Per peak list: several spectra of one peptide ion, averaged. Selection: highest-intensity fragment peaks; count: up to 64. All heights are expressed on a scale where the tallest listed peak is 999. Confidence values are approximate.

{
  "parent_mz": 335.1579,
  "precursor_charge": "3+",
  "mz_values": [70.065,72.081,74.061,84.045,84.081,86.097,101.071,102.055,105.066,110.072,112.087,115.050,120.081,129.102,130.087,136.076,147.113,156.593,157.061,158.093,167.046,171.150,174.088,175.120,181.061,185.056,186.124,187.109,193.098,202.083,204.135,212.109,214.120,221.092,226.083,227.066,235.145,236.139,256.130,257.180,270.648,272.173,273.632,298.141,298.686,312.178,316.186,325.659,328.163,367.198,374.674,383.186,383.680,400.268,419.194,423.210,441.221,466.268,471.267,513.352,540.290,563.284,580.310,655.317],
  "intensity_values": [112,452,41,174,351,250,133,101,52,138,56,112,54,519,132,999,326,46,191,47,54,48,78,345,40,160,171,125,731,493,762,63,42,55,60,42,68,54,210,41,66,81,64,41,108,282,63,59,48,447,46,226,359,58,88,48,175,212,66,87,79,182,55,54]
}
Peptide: GYQDVEHR - confident, 99%
PTMs: none | Backbone bonds with an ion: 6 of 7 | Protein match: Bifunctional polymyxin resistance protein ArnA (arnA, P77398) | Residues: 612-619 | Taxon: Escherichia coli
Explained peaks:
imm. Y: 136.08
a2: 193.10
imm. V: 72.08
y6-NH3++: 383.68
y1: 175.12
y2: 312.18
y6-H2O++: 383.19
y3: 441.22
imm. E-H2O: 84.05
imm. H: 110.07
imm. Q: 101.07
imm. E: 102.06
y4: 540.29
y4++: 270.65
y3-H2O++: 212.11
imm. R-NH3: 112.09
b2: 221.09
y5: 655.32
y3-H2O: 423.21
y5++: 328.16
y1-NH3: 158.09
y2++: 156.59

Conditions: The sample under study is from Escherichia coli. The technique used to fragment the peptides was HCD.